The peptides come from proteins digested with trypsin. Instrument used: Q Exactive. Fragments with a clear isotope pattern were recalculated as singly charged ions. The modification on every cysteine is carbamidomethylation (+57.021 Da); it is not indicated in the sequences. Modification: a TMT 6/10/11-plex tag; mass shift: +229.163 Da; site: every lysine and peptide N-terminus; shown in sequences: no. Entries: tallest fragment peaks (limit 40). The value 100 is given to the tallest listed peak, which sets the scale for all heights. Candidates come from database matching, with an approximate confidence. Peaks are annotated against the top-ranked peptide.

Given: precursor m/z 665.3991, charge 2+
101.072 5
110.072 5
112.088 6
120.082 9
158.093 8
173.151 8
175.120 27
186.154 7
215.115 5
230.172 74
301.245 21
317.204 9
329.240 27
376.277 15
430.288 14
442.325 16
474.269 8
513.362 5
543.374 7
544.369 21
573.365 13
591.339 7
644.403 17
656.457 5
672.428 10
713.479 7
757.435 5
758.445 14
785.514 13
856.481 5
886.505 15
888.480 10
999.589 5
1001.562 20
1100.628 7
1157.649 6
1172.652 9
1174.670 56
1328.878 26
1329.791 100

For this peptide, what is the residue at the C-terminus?
R (arginine).

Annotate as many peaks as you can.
{"y1": 175.120, "y7": 757.435, "y8": 888.480, "y9": 1001.562, "b1": 329.240, "b2": 442.325, "b3": 573.365, "b4": 644.403, "b5": 758.445, "b6": 886.505, "b7": 999.589, "y1-17": 158.093, "y2-17": 215.115, "a1": 301.245, "prec": 1329.791, "imm Q": 101.072, "imm R-17": 112.088, "whole tag": 230.172}

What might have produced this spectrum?
VLMANQLVGR, 99%

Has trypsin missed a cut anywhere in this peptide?
Zero missed sites.